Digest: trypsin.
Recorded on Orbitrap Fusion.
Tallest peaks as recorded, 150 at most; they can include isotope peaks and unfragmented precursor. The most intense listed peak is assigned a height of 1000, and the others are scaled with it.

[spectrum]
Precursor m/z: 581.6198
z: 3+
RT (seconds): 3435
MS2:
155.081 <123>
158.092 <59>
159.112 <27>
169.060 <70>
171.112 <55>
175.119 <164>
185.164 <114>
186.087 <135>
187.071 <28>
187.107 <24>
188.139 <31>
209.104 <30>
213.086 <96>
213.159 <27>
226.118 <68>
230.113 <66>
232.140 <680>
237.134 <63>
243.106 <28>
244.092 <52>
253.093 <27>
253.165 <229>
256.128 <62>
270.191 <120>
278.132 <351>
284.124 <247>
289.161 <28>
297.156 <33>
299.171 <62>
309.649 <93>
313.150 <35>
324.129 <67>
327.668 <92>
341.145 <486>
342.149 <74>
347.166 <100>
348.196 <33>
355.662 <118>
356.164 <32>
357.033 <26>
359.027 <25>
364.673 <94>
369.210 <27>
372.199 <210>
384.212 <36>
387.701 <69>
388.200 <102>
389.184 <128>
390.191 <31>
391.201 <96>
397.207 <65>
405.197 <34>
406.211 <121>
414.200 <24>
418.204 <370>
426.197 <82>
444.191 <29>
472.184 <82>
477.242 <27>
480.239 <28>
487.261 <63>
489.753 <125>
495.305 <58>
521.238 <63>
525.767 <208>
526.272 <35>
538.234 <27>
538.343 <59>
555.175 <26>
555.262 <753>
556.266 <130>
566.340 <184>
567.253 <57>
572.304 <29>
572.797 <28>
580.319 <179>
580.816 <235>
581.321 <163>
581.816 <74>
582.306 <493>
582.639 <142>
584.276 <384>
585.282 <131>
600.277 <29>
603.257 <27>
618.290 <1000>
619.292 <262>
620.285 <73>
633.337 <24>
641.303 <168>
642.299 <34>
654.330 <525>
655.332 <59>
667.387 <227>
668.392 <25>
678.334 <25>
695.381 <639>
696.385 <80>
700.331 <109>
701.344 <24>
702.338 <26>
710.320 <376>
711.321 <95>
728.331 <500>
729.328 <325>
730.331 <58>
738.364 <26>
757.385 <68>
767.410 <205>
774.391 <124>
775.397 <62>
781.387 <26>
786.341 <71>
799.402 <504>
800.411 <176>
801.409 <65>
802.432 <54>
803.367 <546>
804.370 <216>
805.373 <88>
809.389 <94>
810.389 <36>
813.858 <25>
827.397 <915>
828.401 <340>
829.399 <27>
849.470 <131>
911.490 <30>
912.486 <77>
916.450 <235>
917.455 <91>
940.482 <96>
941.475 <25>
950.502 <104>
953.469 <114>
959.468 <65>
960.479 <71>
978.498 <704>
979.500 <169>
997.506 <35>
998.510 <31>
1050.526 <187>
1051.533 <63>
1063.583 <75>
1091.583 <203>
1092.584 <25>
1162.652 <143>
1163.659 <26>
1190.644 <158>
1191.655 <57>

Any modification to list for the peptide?
Yes. Present: deamidation on N6.

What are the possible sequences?
RGTGPN(deam)GSVIGQPDQMK
Chance of being right: 98%

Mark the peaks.
158.092 (b3++); 256.128 (int TGP); 299.171 (int IGQ); 309.649 (y5++); 313.150 (int GTGP); 341.145 (int QPD); 342.149 (int QPD isotope); 355.662 (b8-H2O++); 356.164 (b8-H2O++ isotope); 364.673 (b8++); 372.199 (b4); 388.200 (y3-H2O); 389.184 (y3-NH3); 390.191 (y3-NH3 isotope); 405.197 (b9-H2O++); 406.211 (y3); 414.200 (b9++); 472.184 (int PDQM); 521.238 (y4); 567.253 (b6-NH3); 584.276 (b6); 585.282 (b6 isotope); 600.277 (y5-H2O); 618.290 (y5); 619.292 (y5 isotope); 641.303 (b7); 700.331 (a8); 710.320 (b8-H2O); 711.321 (b8-H2O isotope); 728.331 (b8); 729.328 (b8 isotope); 730.331 (b8 2nd isotope); 786.341 (y7-NH3); 799.402 (a9); 800.411 (a9 isotope); 801.409 (a9 2nd isotope); 803.367 (y7); 804.370 (y7 isotope); 805.373 (y7 2nd isotope); 809.389 (b9-H2O); 810.389 (b9-H2O isotope); 827.397 (b9); 828.401 (b9 isotope); 829.399 (b9 2nd isotope); 912.486 (a10); 916.450 (y8); 917.455 (y8 isotope); 940.482 (b10); 997.506 (b11); 998.510 (b11 isotope)

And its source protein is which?
Peptidyl-prolyl cis-trans isomerase (SPO2233, Q5LR96, Ruegeria pomeroyi), residues 159 to 175.

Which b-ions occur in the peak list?
b3, b4, b6, b7, b8, b9, b10 and b11.

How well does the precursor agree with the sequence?
Taking 581.6212 as the calculated m/z, the error equals -2.4 ppm.

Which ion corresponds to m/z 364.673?
m/z: 364.673 | Ion: b8++ | Description: the first 8 residues (RGTGPNGS), charge 2+